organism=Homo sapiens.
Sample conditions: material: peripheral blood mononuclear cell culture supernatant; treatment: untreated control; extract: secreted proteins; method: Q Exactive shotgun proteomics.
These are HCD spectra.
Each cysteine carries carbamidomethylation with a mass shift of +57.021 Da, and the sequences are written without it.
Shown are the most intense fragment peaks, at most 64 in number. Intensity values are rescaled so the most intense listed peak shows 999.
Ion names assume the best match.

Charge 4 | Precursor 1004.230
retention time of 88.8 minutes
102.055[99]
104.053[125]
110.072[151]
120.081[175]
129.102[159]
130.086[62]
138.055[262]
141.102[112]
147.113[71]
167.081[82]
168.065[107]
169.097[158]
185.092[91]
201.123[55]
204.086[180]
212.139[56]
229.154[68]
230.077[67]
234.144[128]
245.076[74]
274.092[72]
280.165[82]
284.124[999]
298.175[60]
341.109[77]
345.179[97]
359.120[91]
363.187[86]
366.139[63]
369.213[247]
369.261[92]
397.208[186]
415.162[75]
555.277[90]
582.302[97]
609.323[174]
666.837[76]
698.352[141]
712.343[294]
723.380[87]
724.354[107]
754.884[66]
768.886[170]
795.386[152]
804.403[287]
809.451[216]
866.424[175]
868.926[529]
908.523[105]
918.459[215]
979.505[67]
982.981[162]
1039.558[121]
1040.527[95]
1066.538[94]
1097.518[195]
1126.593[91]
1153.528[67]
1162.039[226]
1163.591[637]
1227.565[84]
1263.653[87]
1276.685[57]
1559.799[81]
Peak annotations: 102.06 (imm(E)), 104.05 (imm(M)), 110.07 (imm(H)), 120.08 (imm(F)), 129.10 (y1-H2O), 130.09 (y1-NH3), 147.11 (y1), 234.14 (y2), 280.17 (int LPS-H2O), 284.12 (int PAD), 298.18 (int LPS), 341.11 (int END-H2O), 345.18 (y3-H2O), 359.12 (int END), 363.19 (y3), 369.21 (int PSLA), 397.21 (int PADL), 415.16 (int MPAD), 555.28 (int PSLAAD), 582.30 (y11(2+)), 609.32 (y5), 724.35 (y6), 795.39 (y7), 866.42 (y8), 979.51 (y9), 1066.54 (y10), 1097.52 (b29(3+)), 1153.53 (b19-H2O(2+)), 1163.59 (y11), 1276.69 (y12), 1559.80 (y15)
Matches:
1. [+42.0106]-CEKPLLEKSHCIAEVENDEMPADLPSLAADFVESK (very likely)
Chemical formula: C172H273N43O61S3
Calculated mass: 4012.8744 Da
Share of listed intensity explained: 52%
Backbone bonds with an ion: 12 of 34
Order not shown by the fragments: C1-M20, P21-D23, F31-V32